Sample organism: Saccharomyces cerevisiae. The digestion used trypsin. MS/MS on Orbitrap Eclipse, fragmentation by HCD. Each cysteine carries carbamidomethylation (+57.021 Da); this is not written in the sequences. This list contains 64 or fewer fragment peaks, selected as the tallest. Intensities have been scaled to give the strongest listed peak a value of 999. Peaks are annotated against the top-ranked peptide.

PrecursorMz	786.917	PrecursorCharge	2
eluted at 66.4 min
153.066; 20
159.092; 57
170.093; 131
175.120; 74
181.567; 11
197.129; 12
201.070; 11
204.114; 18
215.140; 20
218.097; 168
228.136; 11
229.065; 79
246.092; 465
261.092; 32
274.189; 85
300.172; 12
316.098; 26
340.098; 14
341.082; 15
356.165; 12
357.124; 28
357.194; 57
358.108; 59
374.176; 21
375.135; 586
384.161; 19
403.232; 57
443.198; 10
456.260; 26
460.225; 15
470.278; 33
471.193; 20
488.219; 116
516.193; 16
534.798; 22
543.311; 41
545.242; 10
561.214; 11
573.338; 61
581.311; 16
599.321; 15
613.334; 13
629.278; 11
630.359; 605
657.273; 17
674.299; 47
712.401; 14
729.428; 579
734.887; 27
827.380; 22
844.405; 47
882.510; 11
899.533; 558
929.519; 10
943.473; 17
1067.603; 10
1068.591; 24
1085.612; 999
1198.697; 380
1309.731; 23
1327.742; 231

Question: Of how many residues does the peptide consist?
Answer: 12 amino acid residues.

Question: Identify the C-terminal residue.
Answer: R, that is, arginine.

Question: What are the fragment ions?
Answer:
ion	m/z
y1 +R	175.120
y2 +V	274.189
y3 +E	403.232
y4 +K(+42.01)	573.338
y5 +G	630.359
y6 +V	729.428
y7 +K(+42.01)	899.533
y8 +W	1085.612
y8 2+	543.311
y9 +I	1198.697
y10 +E	1327.742
b2 +NM	246.092
b3 +E	375.135
b4 +I	488.219
b5 +W	674.299
b6 +K(+42.01)	844.405
b7 +V	943.473
y5-NH3	613.334
y6-NH3	712.401
y7-NH3	882.510
y8-H2O	1067.603
y8-NH3	1068.591
y8-NH3 2+	534.798
y10-H2O	1309.731
b2-NH3	229.065
b3-H2O	357.124
b3-NH3	358.108
b4-NH3	471.193
b5-NH3	657.273
b6-NH3	827.380
a2	218.097
a4	460.225
int(GK(+42.01))	228.136
int(ME)	261.092
int(IW)	300.172
int(MEI-H2O)	356.165
int(WK(+42.01))	357.194
int(MEI)	374.176
int(WK(+42.01)V)	456.260
int(IWK(+42.01))	470.278
int(EIWK(+42.01))	599.321
W immonium	159.092

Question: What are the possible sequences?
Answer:
  NMEIWK(+42.01)VGK(+42.01)EVR: 90%

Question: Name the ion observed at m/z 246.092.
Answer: Peak at m/z 246.092, assigned b2: the first 2 residues (NM), charge 1+.

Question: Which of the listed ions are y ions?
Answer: y1, y2, y3, y4, y5, y6, y7, y8, y9 and y10.

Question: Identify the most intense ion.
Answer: Peak at m/z 1085.612, assigned y8: the last 8 residues (WKVGKEVR), charge 1+.

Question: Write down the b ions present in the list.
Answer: b2, b3, b4, b5, b6 and b7.